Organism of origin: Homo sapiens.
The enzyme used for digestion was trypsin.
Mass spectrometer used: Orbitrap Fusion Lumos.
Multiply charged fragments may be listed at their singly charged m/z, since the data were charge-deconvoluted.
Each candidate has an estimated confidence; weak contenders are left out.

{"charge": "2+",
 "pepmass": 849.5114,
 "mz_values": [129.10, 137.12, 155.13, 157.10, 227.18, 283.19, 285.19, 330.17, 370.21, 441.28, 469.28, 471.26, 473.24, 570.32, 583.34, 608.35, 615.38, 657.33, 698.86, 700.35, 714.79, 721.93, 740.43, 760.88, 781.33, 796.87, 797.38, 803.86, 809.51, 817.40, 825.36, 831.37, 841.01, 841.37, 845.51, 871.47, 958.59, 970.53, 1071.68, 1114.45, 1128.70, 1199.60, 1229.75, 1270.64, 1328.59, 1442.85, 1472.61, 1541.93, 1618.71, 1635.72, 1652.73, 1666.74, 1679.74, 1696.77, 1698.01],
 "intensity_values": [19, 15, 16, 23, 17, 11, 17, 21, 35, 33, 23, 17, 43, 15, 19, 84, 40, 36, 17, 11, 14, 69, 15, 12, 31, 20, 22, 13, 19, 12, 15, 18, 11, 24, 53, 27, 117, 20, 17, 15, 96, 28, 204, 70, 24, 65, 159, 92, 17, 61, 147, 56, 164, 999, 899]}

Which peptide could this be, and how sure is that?
GVVGGVTGIITK[Label:13C(6)15N(2)]PVEGAK[Label:13C(6)15N(2)]
Chance of being right: 99%

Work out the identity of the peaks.
y1 (155.13) | y3 (283.19) | y6 (608.35) | y8 (845.51) | y9 (958.59) | y10 (1071.68) | y11 (1128.70) | y12 (1229.75) | y12^2+ (615.38) | y15 (1442.85) | y15^2+ (721.93) | y16 (1541.93) | b2 (157.10) | b5 (370.21) | b6 (469.28) | b7 (570.32) | b9 (740.43) | y1-H2O (137.12) | a2 (129.10) | a6 (441.28) | parent (1698.01)

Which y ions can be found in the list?
y1, y3, y6, y8, y9, y10, y11, y12, y15 and y16.

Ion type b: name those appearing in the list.
b2, b5, b6, b7 and b9.